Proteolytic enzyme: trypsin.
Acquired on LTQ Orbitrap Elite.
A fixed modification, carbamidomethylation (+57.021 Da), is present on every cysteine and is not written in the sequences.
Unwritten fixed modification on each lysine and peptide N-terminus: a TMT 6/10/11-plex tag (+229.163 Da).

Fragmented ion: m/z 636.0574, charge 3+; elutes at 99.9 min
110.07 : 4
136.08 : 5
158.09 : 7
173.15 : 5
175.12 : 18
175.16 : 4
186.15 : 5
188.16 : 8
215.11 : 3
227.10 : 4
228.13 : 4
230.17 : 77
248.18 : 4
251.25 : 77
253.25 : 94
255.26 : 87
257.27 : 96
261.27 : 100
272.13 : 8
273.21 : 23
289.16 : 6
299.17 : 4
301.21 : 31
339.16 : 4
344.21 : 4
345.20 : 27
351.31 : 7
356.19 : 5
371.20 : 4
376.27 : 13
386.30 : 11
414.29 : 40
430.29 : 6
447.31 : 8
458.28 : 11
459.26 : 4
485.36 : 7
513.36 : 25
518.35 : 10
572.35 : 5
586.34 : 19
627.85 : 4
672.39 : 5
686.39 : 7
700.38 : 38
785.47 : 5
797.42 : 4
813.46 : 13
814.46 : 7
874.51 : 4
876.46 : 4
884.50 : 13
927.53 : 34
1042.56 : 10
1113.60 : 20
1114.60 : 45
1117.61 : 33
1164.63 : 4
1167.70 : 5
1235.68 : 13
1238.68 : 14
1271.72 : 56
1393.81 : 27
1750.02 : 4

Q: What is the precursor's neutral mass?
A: Using (m/z − 1.00728) × 3, the mass is 1905.150 Da.

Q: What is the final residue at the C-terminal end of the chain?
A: Lysine, K.

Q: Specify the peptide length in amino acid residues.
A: 11 residues long.

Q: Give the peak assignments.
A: 376.27: y1, 447.31: y2, 518.35: y3, 1167.70: y6, 1393.81: y8, 301.21: b1, 414.29: b2, 513.36: b3, 430.29: y2-NH3, 884.50: b6-H2O, 686.39: b8-NH3++, 273.21: a1, 386.30: a2, 485.36: a3, 136.08: imm Y, 230.17: whole tag

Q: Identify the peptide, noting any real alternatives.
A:
#1 ALVPEYEKAAK (99%)
Likely also present: DLQNLAVGGR [z=2] - 175.12: y1, 289.16: y3, 458.28: b2, 459.26: y5, 572.35: y6, 586.34: b3, 700.38: b4, 813.46: b5, 814.46: y8, 927.53: y9